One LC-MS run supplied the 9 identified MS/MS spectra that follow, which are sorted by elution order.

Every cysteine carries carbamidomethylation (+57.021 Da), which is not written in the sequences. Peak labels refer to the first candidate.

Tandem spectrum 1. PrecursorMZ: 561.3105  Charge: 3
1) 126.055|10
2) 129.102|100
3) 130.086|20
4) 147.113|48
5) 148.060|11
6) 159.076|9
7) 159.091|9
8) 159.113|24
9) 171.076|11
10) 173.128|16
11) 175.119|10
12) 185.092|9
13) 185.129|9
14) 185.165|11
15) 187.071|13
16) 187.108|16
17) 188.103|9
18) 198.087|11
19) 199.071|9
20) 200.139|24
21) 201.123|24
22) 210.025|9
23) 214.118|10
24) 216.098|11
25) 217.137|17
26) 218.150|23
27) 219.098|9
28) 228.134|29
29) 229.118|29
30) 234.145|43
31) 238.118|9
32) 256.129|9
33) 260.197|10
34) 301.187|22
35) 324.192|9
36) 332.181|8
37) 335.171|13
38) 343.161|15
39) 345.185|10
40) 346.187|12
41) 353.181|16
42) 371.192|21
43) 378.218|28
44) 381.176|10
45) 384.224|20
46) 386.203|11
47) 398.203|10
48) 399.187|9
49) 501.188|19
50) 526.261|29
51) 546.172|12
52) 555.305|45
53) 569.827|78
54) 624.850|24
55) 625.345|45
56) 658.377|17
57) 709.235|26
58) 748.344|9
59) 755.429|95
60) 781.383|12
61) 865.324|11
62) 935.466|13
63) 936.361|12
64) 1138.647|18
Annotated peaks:
129.102 y1-H2O
130.086 y1-NH3
147.113 y1
159.076 SA internal
173.128 TV-CO internal
185.092 PS internal
188.103 a2
198.087 b2-H2O
199.071 b2-NH3
200.139 AK internal
201.123 TV internal
216.098 b2
228.134 VQ internal
229.118 VE internal
234.145 y2
238.118 PSA-H2O internal
256.129 PSA internal
378.218 y7^2
384.224 PSAK internal
398.203 b4-H2O
399.187 b4-NH3
526.261 b5-H2O
555.305 precursor-H2O^3
569.827 y11^2
624.850 y12-H2O^2
625.345 y12-NH3^2
658.377 y6
755.429 y7
781.383 b8-H2O
1138.647 y11
Possible sequences:
1) QSTVQPSAKPPVVESK | 90%

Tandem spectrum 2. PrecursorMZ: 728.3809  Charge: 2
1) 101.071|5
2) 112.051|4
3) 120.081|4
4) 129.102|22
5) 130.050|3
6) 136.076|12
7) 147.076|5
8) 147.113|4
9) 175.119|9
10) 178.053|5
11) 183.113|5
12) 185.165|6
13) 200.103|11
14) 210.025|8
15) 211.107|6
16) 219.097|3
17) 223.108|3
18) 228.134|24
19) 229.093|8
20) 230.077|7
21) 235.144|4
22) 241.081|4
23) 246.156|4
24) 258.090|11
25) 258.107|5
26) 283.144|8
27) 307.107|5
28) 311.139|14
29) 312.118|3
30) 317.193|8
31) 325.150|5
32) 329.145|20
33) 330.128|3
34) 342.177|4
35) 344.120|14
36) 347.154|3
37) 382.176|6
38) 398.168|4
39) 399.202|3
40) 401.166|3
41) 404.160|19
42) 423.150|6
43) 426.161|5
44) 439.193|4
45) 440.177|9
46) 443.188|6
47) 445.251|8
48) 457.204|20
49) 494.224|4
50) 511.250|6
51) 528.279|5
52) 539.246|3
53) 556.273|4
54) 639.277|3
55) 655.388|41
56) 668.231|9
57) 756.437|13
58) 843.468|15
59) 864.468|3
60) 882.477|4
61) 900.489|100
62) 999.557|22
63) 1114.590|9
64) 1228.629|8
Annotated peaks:
101.071 imm. Q
175.119 y1
200.103 QA internal
211.107 b2-NH3
228.134 b2
229.093 NN internal
230.077 ND internal
246.156 y2
317.193 y3
325.150 b3-NH3
329.145 NDV internal
342.177 b3
344.120 NND internal
439.193 b4-H2O
440.177 b4-NH3
443.188 NNDV internal
445.251 y4
457.204 b4
528.279 a5
539.246 b5-NH3
556.273 b5
655.388 y6
756.437 y7
843.468 y8
882.477 y9-H2O
900.489 y9
999.557 y10
1114.590 y11
1228.629 y12
Possible sequences:
1) LNNDVGSTPIQAAR | 99%

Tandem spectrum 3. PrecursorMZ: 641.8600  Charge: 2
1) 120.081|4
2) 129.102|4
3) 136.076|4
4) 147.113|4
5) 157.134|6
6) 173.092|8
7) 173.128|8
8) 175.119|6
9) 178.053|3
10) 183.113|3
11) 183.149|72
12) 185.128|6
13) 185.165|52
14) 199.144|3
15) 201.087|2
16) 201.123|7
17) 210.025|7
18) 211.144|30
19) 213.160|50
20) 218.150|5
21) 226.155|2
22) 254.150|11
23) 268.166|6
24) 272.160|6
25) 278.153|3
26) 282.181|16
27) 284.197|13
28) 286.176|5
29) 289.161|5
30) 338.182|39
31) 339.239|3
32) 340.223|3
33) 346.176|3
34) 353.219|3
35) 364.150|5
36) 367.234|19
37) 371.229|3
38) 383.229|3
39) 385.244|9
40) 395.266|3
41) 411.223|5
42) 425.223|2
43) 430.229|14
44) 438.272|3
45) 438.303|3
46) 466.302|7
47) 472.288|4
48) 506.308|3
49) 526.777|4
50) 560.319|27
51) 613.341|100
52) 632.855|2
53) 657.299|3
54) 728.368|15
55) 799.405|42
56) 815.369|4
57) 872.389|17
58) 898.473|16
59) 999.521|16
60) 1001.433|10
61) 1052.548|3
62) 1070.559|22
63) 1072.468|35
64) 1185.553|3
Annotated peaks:
157.134 LA-CO internal
173.092 AT internal
173.128 TV-CO internal
175.119 y1
183.113 TV-H2O internal
185.128 LA internal
185.165 a2
201.123 TV internal
213.160 b2
254.150 ATV-H2O internal
268.166 LAT-H2O internal
272.160 ATV internal
284.197 b3
286.176 LAT internal
289.161 y3
367.234 b4-H2O
385.244 b4
466.302 b5-H2O
526.777 y11-H2O^2
613.341 y6
632.855 precursor-H2O^2
728.368 y7
799.405 y8
898.473 y9
999.521 y10
1052.548 y11-H2O
1070.559 y11
Possible sequences:
1) VLATVADPNLGGR | 99%

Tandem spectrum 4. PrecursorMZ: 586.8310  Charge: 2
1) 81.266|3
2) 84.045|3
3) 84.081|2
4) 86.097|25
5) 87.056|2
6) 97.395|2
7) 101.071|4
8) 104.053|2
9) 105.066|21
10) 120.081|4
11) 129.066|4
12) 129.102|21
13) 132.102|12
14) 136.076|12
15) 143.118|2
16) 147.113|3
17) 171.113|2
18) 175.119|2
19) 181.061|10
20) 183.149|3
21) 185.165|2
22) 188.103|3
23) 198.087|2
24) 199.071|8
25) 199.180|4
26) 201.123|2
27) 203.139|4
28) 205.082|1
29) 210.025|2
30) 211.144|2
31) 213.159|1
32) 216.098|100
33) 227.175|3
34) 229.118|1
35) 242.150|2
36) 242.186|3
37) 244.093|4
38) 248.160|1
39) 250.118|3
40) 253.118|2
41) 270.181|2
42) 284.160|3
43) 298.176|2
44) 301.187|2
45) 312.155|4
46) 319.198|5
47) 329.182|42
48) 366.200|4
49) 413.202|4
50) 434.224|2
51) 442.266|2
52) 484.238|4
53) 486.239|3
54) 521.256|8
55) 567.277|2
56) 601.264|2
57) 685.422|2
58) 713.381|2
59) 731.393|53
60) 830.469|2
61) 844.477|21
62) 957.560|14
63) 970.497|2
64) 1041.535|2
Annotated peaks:
84.045 imm. Q-NH3
84.081 imm. K-NH3
86.097 imm. L/I
101.071 imm. Q
129.102 y1-H2O
147.113 y1
183.149 LP-CO internal
188.103 a2
198.087 b2-H2O
199.071 b2-NH3
199.180 IL-CO internal
201.123 IS internal
211.144 LP internal
216.098 b2
227.175 IL internal
242.150 QI internal
248.160 y2
298.176 PIS internal
301.187 a3
312.155 b3-NH3
319.198 y3
329.182 b3
366.200 y7^2
413.202 PISD internal
434.224 y4
442.266 b4
484.238 PISDA internal
521.256 y5
713.381 y7-H2O
731.393 y7
844.477 y8
957.560 y9
Possible sequences:
1) SQILPISDATK | 99%

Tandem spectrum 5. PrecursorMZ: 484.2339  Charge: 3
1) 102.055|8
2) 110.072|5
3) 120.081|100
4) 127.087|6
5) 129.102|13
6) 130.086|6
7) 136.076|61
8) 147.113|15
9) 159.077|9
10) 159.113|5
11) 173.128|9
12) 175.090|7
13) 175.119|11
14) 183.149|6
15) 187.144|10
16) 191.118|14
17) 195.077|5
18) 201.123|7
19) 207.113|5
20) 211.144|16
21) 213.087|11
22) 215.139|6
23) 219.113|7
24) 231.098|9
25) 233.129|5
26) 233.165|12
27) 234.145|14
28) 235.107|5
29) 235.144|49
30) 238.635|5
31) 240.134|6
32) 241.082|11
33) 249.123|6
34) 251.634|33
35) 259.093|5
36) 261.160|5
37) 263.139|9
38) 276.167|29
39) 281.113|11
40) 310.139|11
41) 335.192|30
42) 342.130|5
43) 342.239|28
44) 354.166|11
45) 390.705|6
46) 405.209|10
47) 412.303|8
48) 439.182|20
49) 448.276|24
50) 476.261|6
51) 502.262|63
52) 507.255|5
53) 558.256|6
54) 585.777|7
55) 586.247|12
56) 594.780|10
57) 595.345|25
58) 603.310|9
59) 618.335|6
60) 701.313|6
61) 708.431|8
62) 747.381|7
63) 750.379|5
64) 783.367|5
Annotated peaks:
102.055 imm. E
120.081 imm. F
136.076 imm. Y
175.119 y1
213.087 PD internal
231.098 ET internal
235.144 a2
249.123 FT internal
251.634 y4^2
263.139 b2
276.167 y2
310.139 PPD internal
342.130 PDE internal
405.209 y3
439.182 PPDE internal
502.262 y4
585.777 y10-H2O^2
586.247 PPDEF internal
594.780 y10^2
603.310 y5
701.313 b6
750.379 y6
Possible sequences:
1) YVPPDEFTPETR | 99%
Likely also present: EELFITSK, charge 2, m/z 483.76; its peaks: y1 147.113, y2 234.145, b2 259.093, y3 335.192, y4 448.276, y5 595.345, y6 708.431

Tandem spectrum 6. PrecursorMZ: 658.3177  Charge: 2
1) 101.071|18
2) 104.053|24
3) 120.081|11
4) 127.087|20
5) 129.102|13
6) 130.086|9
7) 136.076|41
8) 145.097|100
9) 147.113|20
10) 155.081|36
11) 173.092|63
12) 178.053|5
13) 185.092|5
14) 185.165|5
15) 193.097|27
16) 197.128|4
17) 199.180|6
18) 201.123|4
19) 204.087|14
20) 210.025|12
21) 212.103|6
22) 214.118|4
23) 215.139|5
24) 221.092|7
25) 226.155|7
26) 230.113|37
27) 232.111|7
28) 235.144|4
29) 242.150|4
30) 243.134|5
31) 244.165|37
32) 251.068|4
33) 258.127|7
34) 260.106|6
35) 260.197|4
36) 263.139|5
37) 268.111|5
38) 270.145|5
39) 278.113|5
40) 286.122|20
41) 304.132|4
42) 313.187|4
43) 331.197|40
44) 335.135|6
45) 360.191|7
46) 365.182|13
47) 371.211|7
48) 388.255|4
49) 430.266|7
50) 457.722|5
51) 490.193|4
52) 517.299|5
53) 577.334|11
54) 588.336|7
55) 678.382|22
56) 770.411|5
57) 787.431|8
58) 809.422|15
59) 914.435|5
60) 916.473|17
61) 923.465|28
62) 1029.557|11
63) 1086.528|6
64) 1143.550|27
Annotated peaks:
104.053 imm. M
120.081 imm. F
129.102 y1-H2O
130.086 y1-NH3
136.076 imm. Y
145.097 a2
147.113 y1
155.081 b2-H2O
173.092 b2
185.092 SP internal
193.097 GY-CO internal
212.103 b3-H2O
221.092 GY internal
226.155 y2-H2O
230.113 b3
244.165 y2
278.113 YN internal
313.187 y3-H2O
331.197 y3
335.135 GYN internal
430.266 y4
490.193 b5-NH3
577.334 y5
678.382 y6
809.422 y7
923.465 y8
1086.528 y9
1143.550 y10
Possible sequences:
1) TAGYNMTFVSPK | 90%

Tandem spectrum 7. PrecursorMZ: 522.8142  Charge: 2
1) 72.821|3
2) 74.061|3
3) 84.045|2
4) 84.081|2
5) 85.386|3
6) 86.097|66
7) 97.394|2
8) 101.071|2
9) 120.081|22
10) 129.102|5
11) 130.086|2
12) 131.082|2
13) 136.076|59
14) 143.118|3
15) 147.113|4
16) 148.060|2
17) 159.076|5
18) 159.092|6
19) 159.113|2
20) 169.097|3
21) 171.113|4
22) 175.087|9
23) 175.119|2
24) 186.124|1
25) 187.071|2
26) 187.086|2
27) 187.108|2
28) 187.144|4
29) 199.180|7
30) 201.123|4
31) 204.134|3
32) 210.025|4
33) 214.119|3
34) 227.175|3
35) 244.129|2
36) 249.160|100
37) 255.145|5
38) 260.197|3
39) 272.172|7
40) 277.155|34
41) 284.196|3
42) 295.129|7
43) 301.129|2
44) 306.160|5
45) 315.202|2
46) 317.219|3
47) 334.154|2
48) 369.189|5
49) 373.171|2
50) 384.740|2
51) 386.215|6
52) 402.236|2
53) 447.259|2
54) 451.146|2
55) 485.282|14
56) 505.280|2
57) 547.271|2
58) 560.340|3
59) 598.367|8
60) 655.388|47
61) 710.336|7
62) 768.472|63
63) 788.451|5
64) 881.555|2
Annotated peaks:
86.097 imm. L/I
136.076 imm. Y
143.118 IG-CO internal
171.113 IG internal
175.119 y1
186.124 VN-CO internal
199.180 II-CO internal
214.119 VN internal
227.175 II internal
249.160 a2
255.145 y2-NH3
272.172 y2
277.155 b2
284.196 IIG internal
369.189 y3-NH3
384.740 y7^2
386.215 y3
447.259 b4
485.282 y4
560.340 b5
598.367 y5
655.388 y6
768.472 y7
881.555 y8
Possible sequences:
1) YIIGLVNPR | 99%

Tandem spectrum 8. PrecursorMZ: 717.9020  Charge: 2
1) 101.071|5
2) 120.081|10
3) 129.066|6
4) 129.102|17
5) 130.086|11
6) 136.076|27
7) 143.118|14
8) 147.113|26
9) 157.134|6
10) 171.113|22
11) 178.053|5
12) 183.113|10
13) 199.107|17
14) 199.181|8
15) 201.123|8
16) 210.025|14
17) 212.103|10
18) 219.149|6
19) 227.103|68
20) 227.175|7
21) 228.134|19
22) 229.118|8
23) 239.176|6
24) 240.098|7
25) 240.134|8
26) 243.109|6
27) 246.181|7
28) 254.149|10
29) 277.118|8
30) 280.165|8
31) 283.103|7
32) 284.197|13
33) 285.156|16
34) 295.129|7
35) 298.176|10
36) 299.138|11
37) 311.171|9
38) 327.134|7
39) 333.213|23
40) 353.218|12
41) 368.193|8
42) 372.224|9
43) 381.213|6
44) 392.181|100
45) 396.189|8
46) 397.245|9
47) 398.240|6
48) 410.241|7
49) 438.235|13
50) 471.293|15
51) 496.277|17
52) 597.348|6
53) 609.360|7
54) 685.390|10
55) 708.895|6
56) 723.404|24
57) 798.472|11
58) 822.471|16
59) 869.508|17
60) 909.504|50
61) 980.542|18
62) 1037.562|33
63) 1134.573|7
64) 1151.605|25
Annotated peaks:
129.102 y1-H2O
130.086 y1-NH3
136.076 imm. Y
143.118 a2
147.113 y1
171.113 b2
243.109 NGA internal
246.181 y2
284.197 b3
285.156 GLN internal
333.213 y3
381.213 b4-NH3
398.240 b4
438.235 b5-NH3
496.277 y4
609.360 y5
708.895 precursor-H2O^2
723.404 y6
822.471 y7
909.504 y8
980.542 y9
1037.562 y10
1134.573 y11-NH3
1151.605 y11
Possible sequences:
1) LGLNGASVNLYSVK | 99%
Likely also present: DAGPGGLAIAIEGPAK, charge 2, m/z 718.89; its peaks: y4 372.224, y7 685.390, y8 798.472, y9 869.508

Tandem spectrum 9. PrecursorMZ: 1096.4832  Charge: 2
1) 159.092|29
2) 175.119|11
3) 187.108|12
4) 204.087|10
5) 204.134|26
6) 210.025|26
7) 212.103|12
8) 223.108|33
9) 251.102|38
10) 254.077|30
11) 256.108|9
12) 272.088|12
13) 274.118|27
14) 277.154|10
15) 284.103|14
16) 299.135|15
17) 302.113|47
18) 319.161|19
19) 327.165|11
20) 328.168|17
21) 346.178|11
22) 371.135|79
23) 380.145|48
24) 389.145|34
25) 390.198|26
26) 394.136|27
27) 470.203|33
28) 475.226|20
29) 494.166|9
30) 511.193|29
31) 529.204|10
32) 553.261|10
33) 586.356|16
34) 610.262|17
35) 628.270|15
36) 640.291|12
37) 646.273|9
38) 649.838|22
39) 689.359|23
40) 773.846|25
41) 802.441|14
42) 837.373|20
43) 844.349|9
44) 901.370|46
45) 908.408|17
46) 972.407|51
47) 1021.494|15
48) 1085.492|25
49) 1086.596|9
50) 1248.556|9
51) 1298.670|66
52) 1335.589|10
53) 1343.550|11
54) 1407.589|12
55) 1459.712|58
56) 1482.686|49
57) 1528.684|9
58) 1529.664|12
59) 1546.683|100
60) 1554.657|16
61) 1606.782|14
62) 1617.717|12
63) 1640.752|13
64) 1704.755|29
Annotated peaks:
159.092 imm. W
187.108 y2-NH3
204.134 y2
212.103 PN internal
223.108 SY-CO internal
251.102 SY internal
274.118 a2
277.154 YL internal
284.103 b2-H2O
299.135 PNS internal
302.113 b2
319.161 y3
371.135 b3-H2O
389.145 b3
390.198 y4
470.203 b4-H2O
553.261 y5
628.270 b6-H2O
640.291 y6
773.846 y15^2
837.373 y9-CH4SO
844.349 y8
901.370 y9
908.408 y10-CH4SO
972.407 y10
1021.494 y11-CH4SO
1085.492 y11
1248.556 y12
1335.589 y13
1482.686 y15-CH4SO
1528.684 y15-H2O
1529.664 y15-NH3
1546.683 y15
1617.717 y16
1640.752 y17-CH4SO
1704.755 y17
Possible sequences:
1) DWSVSAPNSYLAGGM(ox)SYADGK | 99%

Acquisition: The specimen is from Porites lobata. Recorded for this sample: material: coral fragment; extract: host S9 post-mitochondrial protein fraction, tryptic digest. The peptides come from proteins digested with trypsin. Spectra were acquired by HCD fragmentation; the instrument was Q Exactive.